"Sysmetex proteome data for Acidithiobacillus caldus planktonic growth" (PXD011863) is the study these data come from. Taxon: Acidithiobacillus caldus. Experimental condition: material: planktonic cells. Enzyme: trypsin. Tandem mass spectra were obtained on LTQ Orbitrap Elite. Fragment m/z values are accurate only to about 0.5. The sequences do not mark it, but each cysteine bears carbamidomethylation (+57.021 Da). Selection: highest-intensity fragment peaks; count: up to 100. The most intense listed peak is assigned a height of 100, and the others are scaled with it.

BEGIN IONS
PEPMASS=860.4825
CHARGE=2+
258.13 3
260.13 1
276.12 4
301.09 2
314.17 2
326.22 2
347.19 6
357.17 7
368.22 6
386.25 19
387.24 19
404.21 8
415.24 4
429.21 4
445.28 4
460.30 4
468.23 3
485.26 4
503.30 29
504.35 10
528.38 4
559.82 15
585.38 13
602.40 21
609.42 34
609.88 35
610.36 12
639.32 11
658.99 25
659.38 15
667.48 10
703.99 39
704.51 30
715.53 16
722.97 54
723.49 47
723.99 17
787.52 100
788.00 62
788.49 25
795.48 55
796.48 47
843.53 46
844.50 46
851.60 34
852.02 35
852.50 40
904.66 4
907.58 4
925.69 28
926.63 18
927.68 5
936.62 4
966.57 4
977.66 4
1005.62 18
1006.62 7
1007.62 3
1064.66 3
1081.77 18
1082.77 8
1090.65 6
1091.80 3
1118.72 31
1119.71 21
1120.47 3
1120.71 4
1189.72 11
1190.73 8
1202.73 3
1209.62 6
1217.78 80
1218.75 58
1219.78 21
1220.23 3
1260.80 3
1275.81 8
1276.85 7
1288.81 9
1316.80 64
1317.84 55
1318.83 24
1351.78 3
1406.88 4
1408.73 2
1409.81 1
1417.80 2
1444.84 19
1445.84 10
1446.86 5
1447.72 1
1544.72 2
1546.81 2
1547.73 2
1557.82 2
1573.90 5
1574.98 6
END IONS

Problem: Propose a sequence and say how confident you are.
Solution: {"IAEMGHRPLLVVQEK": 0.99}

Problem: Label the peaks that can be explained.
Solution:
258.13: y2-H2O
276.12: y2
314.17: b3
386.25: y3-H2O
404.21: y3
445.28: b4
503.30: y4
504.35: y4 isotope
559.82: b10++
585.38: y5-NH3
602.40: y5
609.42: b11++
639.32: b6
658.99: b12++
703.99: y12++
715.53: y6
722.97: b13++
787.52: b14++
795.48: b7
851.60: parent-H2O++
907.58: y8-H2O
925.69: y8
926.63: y8 isotope
977.66: a9
1005.62: b9
1006.62: b9 isotope
1064.66: y9-NH3
1081.77: y9
1082.77: y9 isotope
1090.65: a10
1118.72: b10
1119.71: b10 isotope
1189.72: a11
1217.78: b11
1275.81: y11
1276.85: y11 isotope
1288.81: a12
1316.80: b12
1317.84: b12 isotope
1406.88: y12
1444.84: b13
1445.84: b13 isotope
1573.90: b14

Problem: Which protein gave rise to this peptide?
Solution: Carboxysome peptide A (BAE27_10690, A0A1E7YRN0), residues 16 to 30.

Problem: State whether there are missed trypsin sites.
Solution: None.

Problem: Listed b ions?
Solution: b3, b4, b6, b7, b9, b10, b11, b12, b13 and b14.